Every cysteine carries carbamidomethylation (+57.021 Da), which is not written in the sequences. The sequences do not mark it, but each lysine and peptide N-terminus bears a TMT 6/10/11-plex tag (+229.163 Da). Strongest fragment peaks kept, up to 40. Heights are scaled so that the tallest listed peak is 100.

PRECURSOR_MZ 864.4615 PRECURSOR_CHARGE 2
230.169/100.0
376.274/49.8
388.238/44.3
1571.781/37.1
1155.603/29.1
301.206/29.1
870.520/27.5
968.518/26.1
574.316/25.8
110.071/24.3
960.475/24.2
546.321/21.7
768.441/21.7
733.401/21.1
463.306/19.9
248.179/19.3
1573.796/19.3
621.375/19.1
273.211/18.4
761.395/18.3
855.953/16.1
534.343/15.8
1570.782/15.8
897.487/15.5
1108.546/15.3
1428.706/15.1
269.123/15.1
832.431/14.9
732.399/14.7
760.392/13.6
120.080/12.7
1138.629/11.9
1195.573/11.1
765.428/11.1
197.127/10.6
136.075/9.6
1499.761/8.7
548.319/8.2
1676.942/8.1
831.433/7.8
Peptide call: ASWWAEFSASK (confidence 99%)
Modifications: only the fixed ones | Calculated monoisotopic mass: 1726.9085 Da | Precursor error: -0.0 ppm | Explained intensity: 59% | Organism: Felis catus | Precursor neutral mass: 1726.908 Da | Stretches of unproven order: none
Matched peaks:
m/z 376.274: y1
m/z 463.306: y2
m/z 534.343: y3
m/z 621.375: y4
m/z 768.441: y5
m/z 897.487: y6
m/z 968.518: y7
m/z 301.206: b1
m/z 388.238: b2
m/z 574.316: b3
m/z 760.392: b4
m/z 831.433: b5
m/z 960.475: b6
m/z 273.211: a1
m/z 546.321: a3
m/z 732.399: a4
m/z 855.953: precursor-NH3 2+
m/z 120.080: immonium F
m/z 230.169: tag ion

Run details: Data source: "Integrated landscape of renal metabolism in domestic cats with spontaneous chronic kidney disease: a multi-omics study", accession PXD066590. The sample was taken from Felis catus. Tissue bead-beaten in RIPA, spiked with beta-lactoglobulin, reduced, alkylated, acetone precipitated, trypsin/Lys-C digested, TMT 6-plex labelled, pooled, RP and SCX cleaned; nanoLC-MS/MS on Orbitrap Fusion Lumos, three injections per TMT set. The enzyme used for digestion was trypsin. Acquired on Orbitrap Fusion Lumos.